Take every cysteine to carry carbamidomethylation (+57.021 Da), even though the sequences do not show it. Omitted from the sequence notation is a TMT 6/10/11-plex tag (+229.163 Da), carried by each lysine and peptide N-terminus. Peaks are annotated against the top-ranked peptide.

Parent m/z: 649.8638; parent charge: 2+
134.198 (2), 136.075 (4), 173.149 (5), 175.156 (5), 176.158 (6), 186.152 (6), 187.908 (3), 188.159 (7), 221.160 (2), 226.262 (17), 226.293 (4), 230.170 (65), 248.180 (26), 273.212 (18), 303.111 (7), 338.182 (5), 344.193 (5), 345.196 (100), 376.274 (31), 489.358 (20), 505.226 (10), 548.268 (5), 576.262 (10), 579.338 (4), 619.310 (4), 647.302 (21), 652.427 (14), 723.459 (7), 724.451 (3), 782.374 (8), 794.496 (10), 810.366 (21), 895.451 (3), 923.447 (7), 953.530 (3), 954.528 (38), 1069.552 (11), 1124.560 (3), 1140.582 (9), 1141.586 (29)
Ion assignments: {"136.075": "imm. Y", "230.170": "whole tag", "303.111": "int(CAA)", "345.196": "b1", "376.274": "y1", "489.358": "y2", "505.226": "b2", "548.268": "a3", "576.262": "b3", "619.310": "a4", "647.302": "b4", "652.427": "y3", "723.459": "y4", "782.374": "a5", "794.496": "y5", "810.366": "b5", "895.451": "a6", "923.447": "b6", "954.528": "y6"}
Interpretation: N(deam)CAAYLK
Posterior probability: 99%
Runners-up: nothing close
Precursor error: +1.9 ppm
Share of listed intensity explained: 69%
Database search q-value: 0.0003
Observed mass: 1297.713 Da

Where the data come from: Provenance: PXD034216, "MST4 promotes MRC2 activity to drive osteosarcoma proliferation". The specimen is from Homo sapiens. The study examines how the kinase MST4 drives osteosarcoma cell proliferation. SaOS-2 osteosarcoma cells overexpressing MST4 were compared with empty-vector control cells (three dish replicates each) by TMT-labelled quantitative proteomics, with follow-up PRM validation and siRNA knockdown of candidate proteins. Digest: trypsin. Instrument: Orbitrap Fusion, HCD.